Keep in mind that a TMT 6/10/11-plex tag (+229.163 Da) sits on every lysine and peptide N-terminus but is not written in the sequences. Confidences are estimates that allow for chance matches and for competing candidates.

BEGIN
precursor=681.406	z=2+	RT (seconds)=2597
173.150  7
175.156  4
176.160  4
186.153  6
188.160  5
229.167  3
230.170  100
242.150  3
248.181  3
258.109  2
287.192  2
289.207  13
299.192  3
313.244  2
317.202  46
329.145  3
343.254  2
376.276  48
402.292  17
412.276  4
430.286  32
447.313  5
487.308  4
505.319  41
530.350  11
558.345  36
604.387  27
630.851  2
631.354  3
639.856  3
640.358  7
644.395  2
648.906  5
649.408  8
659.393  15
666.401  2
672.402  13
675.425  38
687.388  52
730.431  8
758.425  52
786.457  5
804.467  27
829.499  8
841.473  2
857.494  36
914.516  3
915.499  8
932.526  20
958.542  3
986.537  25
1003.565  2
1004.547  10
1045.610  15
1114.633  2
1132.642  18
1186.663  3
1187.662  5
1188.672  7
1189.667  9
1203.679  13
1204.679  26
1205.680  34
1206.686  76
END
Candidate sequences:
* SLQEAVEK (prob. 99%)
Modified residues: only the fixed ones; Share of listed intensity explained: 71%; Cleavages seen: 7 of 7; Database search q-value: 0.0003; Source protein: LD24471p (LD24471, O77477); Species: Drosophila melanogaster; Precursor neutral mass: 1360.797 Da; Order taken from the database: none
Assigned peaks: 230.170 = intact tag, 242.150 = int(LQ), 258.109 = int(QE), 289.207 = a1, 317.202 = b1, 329.145 = int(QEA), 376.276 = y1, 402.292 = a2, 412.276 = b2-H2O, 430.286 = b2, 487.308 = y2-H2O, 505.319 = y2, 530.350 = a3, 558.345 = b3, 604.387 = y3, 659.393 = a4, 672.402 = parent-H2O 2+, 675.425 = y4, 687.388 = b4, 730.431 = a5, 758.425 = b5, 786.457 = y5-H2O, 804.467 = y5, 829.499 = a6, 857.494 = b6, 914.516 = y6-H2O, 915.499 = y6-NH3, 932.526 = y6, 958.542 = a7, 986.537 = b7, 1045.610 = y7

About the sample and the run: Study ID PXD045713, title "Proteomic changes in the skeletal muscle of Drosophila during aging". The sample was prepared from Drosophila melanogaster. Sample conditions: run type: fraction series; strain: w1118; material: thorax (skeletal muscle), male; mixed conditions: age 1 week and 8 weeks; fraction: 13. Peptides were generated by digestion with trypsin. The fragmentation method was HCD, and the measurements were made on Orbitrap Fusion.